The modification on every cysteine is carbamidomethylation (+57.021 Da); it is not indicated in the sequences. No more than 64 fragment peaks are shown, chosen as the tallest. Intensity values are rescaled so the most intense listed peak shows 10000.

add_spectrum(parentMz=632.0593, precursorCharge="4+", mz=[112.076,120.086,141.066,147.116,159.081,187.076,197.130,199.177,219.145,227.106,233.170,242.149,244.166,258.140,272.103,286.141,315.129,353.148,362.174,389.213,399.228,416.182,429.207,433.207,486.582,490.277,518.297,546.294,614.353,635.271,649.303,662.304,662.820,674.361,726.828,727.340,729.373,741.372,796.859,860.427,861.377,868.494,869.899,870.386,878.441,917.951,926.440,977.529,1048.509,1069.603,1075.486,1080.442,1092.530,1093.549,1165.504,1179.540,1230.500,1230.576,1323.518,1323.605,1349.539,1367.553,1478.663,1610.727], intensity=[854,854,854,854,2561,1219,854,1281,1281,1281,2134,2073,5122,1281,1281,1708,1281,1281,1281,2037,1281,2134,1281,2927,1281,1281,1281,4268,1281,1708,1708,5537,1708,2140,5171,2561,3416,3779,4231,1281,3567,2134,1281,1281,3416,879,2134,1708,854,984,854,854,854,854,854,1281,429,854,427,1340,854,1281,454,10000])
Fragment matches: y15 at 1610.727 | y12++ at 662.304 | y13++ at 726.828 | y2 at 244.166 | b5 at 546.294 | y15-H2O++ at 796.859 | y6 at 741.372 | y16-NH3++ at 861.377 | y7 at 878.441 | b4 at 433.207 | b6 at 674.361 | y17++ at 926.440 | internal IQ at 242.149 | b3 at 286.141 | y12 at 1323.605 | internal DVF at 362.174 | a5 at 518.297 | y7-H2O at 860.427 | y16++ at 869.899 | y9-NH3 at 1075.486 | y9 at 1092.530
Candidate: ADVFIQLQGTEGSSDVHCLSHPK
Posterior probability: 99%
Elemental formula: C108H169N31O37S
Calculated monoisotopic mass: 2524.2016 Da
Precursor mass error: +2.6 ppm
Observed mass: 2524.208 Da
Order taken from the database: A1-V3, G9-T10, G12-S14, D15-V16, C18-H21, P22-K23

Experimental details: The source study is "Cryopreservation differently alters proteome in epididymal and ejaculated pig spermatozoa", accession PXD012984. Sample: Sus scrofa domesticus. Recorded for this sample: material: spermatozoa. Protein digestion was performed with trypsin. The instrument was TripleTOF 5600.